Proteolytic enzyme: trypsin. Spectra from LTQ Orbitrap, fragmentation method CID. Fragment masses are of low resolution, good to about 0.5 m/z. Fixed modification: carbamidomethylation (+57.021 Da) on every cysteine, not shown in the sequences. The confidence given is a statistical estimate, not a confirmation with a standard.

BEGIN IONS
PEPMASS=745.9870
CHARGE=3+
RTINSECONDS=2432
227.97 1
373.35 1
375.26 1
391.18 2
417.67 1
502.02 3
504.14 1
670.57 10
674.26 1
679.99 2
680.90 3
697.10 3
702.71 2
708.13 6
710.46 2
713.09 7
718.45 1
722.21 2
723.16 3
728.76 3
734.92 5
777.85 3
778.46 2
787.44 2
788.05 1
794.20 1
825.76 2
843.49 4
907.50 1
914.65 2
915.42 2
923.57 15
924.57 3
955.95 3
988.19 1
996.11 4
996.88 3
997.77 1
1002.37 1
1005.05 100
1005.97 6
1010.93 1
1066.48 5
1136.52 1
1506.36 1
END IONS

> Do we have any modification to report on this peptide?
Yes, modified as follows: phosphorylation on S9.

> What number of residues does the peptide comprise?
Residues: 18.

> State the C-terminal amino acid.
Lysine, written K.

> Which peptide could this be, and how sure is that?
NIYCLENCS(+79.97)PVSSKEPMK 95%

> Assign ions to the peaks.
502.02 (y9^2); 670.57 (y16^3); 708.13 (y17^3); 710.46 (b12-H3PO4^2); 777.85 (y13-H2O^2); 843.49 (y14^2); 923.57 (y15^2); 955.95 (y16-H3PO4^2); 1005.05 (y16^2); 1136.52 (b9-H3PO4)